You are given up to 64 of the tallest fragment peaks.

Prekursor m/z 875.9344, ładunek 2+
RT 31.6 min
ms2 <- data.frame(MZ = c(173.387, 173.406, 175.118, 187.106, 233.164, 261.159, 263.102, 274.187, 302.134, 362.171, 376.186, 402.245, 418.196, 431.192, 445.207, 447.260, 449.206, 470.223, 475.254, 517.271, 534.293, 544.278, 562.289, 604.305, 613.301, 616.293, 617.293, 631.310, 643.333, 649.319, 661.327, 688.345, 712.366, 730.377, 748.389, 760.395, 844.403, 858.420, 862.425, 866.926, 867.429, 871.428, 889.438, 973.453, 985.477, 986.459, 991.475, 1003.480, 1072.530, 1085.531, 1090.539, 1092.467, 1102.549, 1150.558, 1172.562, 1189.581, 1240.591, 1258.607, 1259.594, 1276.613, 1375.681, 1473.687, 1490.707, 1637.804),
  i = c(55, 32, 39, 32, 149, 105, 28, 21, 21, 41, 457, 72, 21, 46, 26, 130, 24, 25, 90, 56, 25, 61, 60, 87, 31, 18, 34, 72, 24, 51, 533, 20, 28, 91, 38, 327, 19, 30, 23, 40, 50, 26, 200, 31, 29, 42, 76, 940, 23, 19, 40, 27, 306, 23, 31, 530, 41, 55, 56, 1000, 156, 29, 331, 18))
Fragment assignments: y12 1276.61; y9 1003.48; y6 661.33; y11 1189.58; b3 376.19; y14 1490.71; y7 760.40; y10 1102.55; y8 889.44; y13 1375.68; a2 233.16; a4 447.26; b2 261.16; b7-H2O 730.38; b4 475.25; y5 604.31; b9 991.48; y3 402.25; b6-H2O 631.31; b5-H2O 544.28; b5 562.29; y4 517.27; y12-NH3 1259.59; y12-H2O 1258.61; b6 649.32; precursor-NH3^2 867.43; y9-NH3 986.46; internal FDV 362.17; b10 1090.54; precursor-H2O^2 866.93; y1 175.12; b7 748.39; internal VS 187.11; b9-H2O 973.45; y11-NH3 1172.56; y9-H2O 985.48; y14-NH3 1473.69; internal FD 263.10; y8-H2O 871.43; a5 534.29; internal FDVS 449.21; b10-H2O 1072.53; b8 862.43; internal DVS 302.13; y2 274.19; y13^2 688.35; y10-NH3 1085.53
Call: IFDVSSVNQ[Deamidated]VGSDQVR
Assignment confidence: confident, 99%
Modifications: deamidation on Q9
Precursor error: +0.5 ppm
Matched intensity: 93%
Cleavages seen: 14 of 15
Species: Ferrimicrobium acidiphilum
Residues whose order the peaks leave open: I1-F2

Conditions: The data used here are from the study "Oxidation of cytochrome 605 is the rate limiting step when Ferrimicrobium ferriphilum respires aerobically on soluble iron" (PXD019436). The sample is from Ferrimicrobium acidiphilum DSM 19497. Experimental condition: run type: fraction series; strain: DSM 19497; material: cells; fraction: basic reverse phase fraction 09. The digest was prepared with trypsin. Acquired on Orbitrap Fusion with HCD.